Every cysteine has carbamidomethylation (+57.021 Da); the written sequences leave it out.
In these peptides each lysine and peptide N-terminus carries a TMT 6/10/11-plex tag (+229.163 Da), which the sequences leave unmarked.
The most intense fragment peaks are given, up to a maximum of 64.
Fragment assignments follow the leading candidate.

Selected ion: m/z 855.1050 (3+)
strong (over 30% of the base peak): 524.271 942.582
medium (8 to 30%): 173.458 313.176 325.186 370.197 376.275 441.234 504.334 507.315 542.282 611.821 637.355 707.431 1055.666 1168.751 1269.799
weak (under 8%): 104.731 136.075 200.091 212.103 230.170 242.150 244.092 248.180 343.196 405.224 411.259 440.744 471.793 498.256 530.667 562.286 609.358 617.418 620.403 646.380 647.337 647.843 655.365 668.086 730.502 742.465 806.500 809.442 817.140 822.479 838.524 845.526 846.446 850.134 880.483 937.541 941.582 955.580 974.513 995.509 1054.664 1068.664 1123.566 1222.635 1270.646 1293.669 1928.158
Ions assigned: {"y1 +K": 376.275, "y2 +M": 507.315, "y3 +L": 620.403, "y4 +S": 707.431, "y5 +V": 806.500, "y6 +M": 937.541, "y9 +SDM": 1270.646, "b4": 646.380, "b5 +Y": 809.442, "b6 +A": 880.483, "b7 +N[Deamidated]": 995.509, "b8 +Q": 1123.566, "b9 +V": 1222.635, "b10 +A": 1293.669, "immonium Y": 136.075, "intact tag": 230.170}
ID: GLM[Oxidation]VYAN[Deamidated]QVASDMMVSLMK
Confidence: 0.99
Other possibilities: -
Formula: C105[13C]8H189N23[15N]2O33S4; Precursor error: -1.6 ppm; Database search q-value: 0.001; Observed mass: 2562.293 Da; Order not shown by the fragments: G1-V4, S11-M13

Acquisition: Species: Homo sapiens. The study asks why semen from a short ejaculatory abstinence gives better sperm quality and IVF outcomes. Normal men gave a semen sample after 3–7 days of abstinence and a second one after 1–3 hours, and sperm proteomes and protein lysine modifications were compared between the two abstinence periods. Recorded for this sample: material: sperm from semen; clinical group: normal. The peptides come from proteins digested with trypsin. Tandem mass spectra were obtained on Orbitrap Fusion by means of HCD fragmentation.